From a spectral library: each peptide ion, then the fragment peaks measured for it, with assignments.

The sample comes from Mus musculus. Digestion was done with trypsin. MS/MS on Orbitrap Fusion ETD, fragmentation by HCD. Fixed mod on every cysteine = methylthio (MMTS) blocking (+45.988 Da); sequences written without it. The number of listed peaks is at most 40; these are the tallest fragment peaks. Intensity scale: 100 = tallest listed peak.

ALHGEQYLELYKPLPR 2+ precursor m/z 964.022
129.102	21	?
173.574	85	?
175.119	45	y1
322.188	35	b3
379.206	19	b4
390.235	17	?
482.311	40	y4
508.250	22	b5
511.193	19	?
585.258	23	?
610.405	21	y5
636.311	18	b6
661.328	31	?
662.330	68	?
704.352	19	?
749.328	34	?
773.467	18	y6
777.345	21	?
799.371	24	b7
803.439	19	y13(2+)
818.400	20	?
841.464	17	?
865.351	39	?
871.968	100	y14(2+)
884.409	18	?
886.556	36	y7
893.419	26	?
935.473	24	?
936.437	30	?
945.460	45	?
946.462	60	?
947.478	30	?
955.004	20	?
955.485	23	?
1015.593	25	y8
1041.506	21	b9
1128.681	29	y9
1291.740	33	y10
1419.801	27	y11
1605.868	72	y13
Match confidence: confident

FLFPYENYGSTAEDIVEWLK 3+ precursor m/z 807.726
120.080	100	imm. F
129.102	20	y1-H2O
130.086	16	y1-NH3
136.075	69	imm. Y
147.112	28	y1
159.091	30	imm. W
173.128	13	?
173.568	54	?
173.587	69	?
201.122	26	internal-DI-CO
229.117	23	internal-DI
233.128	15	internal-PY-CO
233.164	67	a2
237.089	11	?
260.196	21	y2
261.123	17	internal-PY
261.159	63	b2
272.173	11	?
316.114	11	internal-AED
390.166	19	internal-PYE
415.200	15	?
446.276	34	y3
504.210	20	internal-PYEN
575.316	38	y4
674.386	41	y5
787.467	21	y6
797.385	12	b6
874.487	22	?
894.394	12	b7-NH3
895.381	11	?
902.495	38	y7
911.423	12	b7
923.443	13	?
1031.531	44	y8
1061.491	12	?
1102.574	22	y9
1135.652	12	?
1203.623	16	y10
1246.653	11	?
1247.650	16	?
Match confidence: confident

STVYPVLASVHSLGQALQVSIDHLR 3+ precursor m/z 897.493
136.075	42	imm. Y
169.133	14	internal-PV-CO
173.579	25	?
175.118	13	y1
189.087	13	b2
197.128	16	internal-PV
243.133	10	?
268.166	11	?
270.144	62	b3-H2O
278.113	26	?
288.155	25	b3
312.155	11	?
381.250	10	internal-PVLA
425.262	23	y3
540.287	10	y4
640.440	28	?
740.405	33	y6
777.341	11	?
791.431	10	?
837.459	15	y15(2+)
839.474	23	y7
862.455	13	?
966.030	11	y18(2+)
966.530	15	y18(2+) M+1
967.533	23	y8
1023.069	18	?
1056.563	32	?
1080.611	13	y9
1112.119	15	y21-NH3(2+)
1120.630	57	y21(2+)
1121.134	100	y21(2+) M+1
1151.651	12	y10
1202.161	13	?
1202.665	27	?
1239.592	9	?
1336.726	15	y12
1337.736	19	y12 M+1
1472.702	12	?
1536.846	14	y14
1673.908	11	y15
Match confidence: confident